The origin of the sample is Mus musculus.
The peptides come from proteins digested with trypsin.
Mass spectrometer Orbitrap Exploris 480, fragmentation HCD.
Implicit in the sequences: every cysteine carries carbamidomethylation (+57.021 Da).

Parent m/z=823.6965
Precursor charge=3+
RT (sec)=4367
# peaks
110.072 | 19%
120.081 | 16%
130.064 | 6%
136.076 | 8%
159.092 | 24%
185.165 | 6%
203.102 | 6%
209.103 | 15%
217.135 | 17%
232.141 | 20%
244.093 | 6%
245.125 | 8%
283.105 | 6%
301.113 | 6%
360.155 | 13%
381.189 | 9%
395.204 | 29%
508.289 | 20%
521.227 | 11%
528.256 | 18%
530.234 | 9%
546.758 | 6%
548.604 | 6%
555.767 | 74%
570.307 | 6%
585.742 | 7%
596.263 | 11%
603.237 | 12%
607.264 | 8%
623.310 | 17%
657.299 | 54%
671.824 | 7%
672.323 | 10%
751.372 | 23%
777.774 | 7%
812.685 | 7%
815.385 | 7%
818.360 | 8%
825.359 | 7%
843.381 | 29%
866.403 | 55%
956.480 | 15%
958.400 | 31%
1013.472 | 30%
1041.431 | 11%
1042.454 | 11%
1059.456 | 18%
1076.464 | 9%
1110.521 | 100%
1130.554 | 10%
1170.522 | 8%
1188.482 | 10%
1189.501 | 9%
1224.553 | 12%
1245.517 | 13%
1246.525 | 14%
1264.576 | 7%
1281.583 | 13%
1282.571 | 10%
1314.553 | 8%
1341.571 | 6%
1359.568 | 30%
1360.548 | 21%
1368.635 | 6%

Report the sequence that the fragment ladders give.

The uncharged mass of the precursor at m/z 823.6965 (3+) is 2468.068 Da.

Here is the y series, read from the C-terminus and starting from water plus a proton (19.018):
y2 232.141: +213.123 = a gap (could be G + R, or N + V, in either order)
y3 395.204: +163.063 = Y
y4 508.289: +113.085 = L/I
y5 623.310: +115.021 = D
y6 751.372: +128.062 = Q
y7 866.403: +115.031 = D
y8 1013.472: +147.069 = F
y9 1110.521: +97.049 = P
y10 1224.553: +114.032 = N
y11 1281.583: +57.030 = G
Last y ion to whole peptide (MH+): 1187.49 = a gap, left open

b ions in order from the N-terminus, measured from a proton (1.007):
b2 209.103: +208.096 = a gap (could be A + H, in either order)
b4 381.189: +172.086 = a gap (could be A + T, in either order)
b5 528.256: +147.067 = F
b6 657.299: +129.043 = E
b7 843.381: +186.082 = W
b8 958.400: +115.019 = D
b9 1059.456: +101.056 = T
b10 1188.482: +129.026 = E
b11 1245.517: +57.035 = G
b12 1359.568: +114.051 = N

From these steps alone: <gap 208.096><gap 172.086>FEWDTEGNPFDQDLY<gap 213.123>. Mass does not tell L from I, so L stands for either.

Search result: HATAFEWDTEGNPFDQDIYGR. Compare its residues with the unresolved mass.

208.096 = HA (calculated 208.096)
172.086 = TA (calculated 172.085)
213.123 = GR (calculated 213.123)
Peptide mass: 2468.067 Da (calculated).

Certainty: 99%
Assignments: 110.072 (H immonium) | 120.081 (F immonium) | 136.076 (Y immonium) | 159.092 (W immonium) | 209.103 (b(2)) | 232.141 (y(2)) | 244.093 (int. DQ) | 283.105 (int. EGN-H2O) | 301.113 (int. EGN) | 360.155 (int. PFD) | 381.189 (b(4)) | 395.204 (y(3)) | 508.289 (y(4)) | 521.227 (b(9)-H2O^2) | 528.256 (b(5)) | 530.234 (b(9)^2) | 546.758 (y(9)-H2O^2) | 555.767 (y(9)^2) | 585.742 (b(10)-H2O^2) | 603.237 (int. PFDQD) | 623.310 (y(5)) | 657.299 (b(6)) | 751.372 (y(6)) | 815.385 (a(7)) | 825.359 (b(7)-H2O) | 843.381 (b(7)) | 866.403 (y(7)) | 958.400 (b(8)) | 1013.472 (y(8)) | 1041.431 (b(9)-H2O) | 1059.456 (b(9)) | 1110.521 (y(9)) | 1188.482 (b(10)) | 1224.553 (y(10)) | 1245.517 (b(11)) | 1246.525 (b(11) 13C) | 1264.576 (y(11)-NH3) | 1281.583 (y(11)) | 1359.568 (b(12))